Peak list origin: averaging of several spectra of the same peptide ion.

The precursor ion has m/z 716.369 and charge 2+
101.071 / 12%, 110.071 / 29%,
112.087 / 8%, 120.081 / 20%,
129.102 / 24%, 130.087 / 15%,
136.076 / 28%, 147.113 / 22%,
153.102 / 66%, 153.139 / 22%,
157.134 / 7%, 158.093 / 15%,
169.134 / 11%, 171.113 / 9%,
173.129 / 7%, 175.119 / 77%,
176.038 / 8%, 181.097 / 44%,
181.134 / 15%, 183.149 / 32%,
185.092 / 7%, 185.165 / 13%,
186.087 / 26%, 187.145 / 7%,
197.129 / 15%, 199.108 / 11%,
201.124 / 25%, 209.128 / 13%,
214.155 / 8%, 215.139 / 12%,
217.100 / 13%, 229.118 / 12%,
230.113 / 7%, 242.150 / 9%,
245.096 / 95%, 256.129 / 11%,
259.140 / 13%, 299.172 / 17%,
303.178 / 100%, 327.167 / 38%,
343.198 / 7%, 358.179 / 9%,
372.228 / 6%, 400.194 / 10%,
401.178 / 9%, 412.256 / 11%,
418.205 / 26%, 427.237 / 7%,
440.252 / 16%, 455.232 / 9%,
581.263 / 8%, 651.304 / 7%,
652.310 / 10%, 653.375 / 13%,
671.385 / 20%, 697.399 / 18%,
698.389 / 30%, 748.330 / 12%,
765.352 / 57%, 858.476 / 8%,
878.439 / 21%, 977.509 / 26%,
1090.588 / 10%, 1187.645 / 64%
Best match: PM[+15.9949]PIVIPSYN[+0.9840]GAR
Reliability: 99%
Molecular formula: C64H102N16O19S
Matched intensity: 49%
Stretches of unproven order: P1-M2, P7-S8, G11-A12
Annotation:
101.071 / 12% n/a, 110.071 / 29% n/a,
112.087 / 8% Imm-R-NH3, 120.081 / 20% n/a,
129.102 / 24% n/a, 130.087 / 15% n/a,
136.076 / 28% Imm-Y, 147.113 / 22% n/a,
153.102 / 66% n/a, 153.139 / 22% n/a,
157.134 / 7% n/a, 158.093 / 15% y1-NH3,
169.134 / 11% n/a, 171.113 / 9% n/a,
173.129 / 7% n/a, 175.119 / 77% y1,
176.038 / 8% n/a, 181.097 / 44% b2-CH4SO,
181.134 / 15% n/a, 183.149 / 32% n/a,
185.092 / 7% int. PS, 185.165 / 13% n/a,
186.087 / 26% n/a, 187.145 / 7% n/a,
197.129 / 15% n/a, 199.108 / 11% n/a,
201.124 / 25% n/a, 209.128 / 13% n/a,
214.155 / 8% n/a, 215.139 / 12% n/a,
217.100 / 13% a2, 229.118 / 12% n/a,
230.113 / 7% n/a, 242.150 / 9% n/a,
245.096 / 95% b2, 256.129 / 11% n/a,
259.140 / 13% n/a, 299.172 / 17% n/a,
303.178 / 100% y3, 327.167 / 38% n/a,
343.198 / 7% n/a, 358.179 / 9% int. M[+15.9949]PI,
372.228 / 6% n/a, 400.194 / 10% y4-H2O,
401.178 / 9% y4-NH3, 412.256 / 11% n/a,
418.205 / 26% y4, 427.237 / 7% a4,
440.252 / 16% n/a, 455.232 / 9% b4,
581.263 / 8% y5, 651.304 / 7% n/a,
652.310 / 10% n/a, 653.375 / 13% n/a,
671.385 / 20% n/a, 697.399 / 18% n/a,
698.389 / 30% n/a, 748.330 / 12% y7-NH3,
765.352 / 57% y7, 858.476 / 8% n/a,
878.439 / 21% y8, 977.509 / 26% y9,
1090.588 / 10% y10, 1187.645 / 64% y11

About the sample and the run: The sample analysed here came from Escherichia coli. Fragmentation: HCD.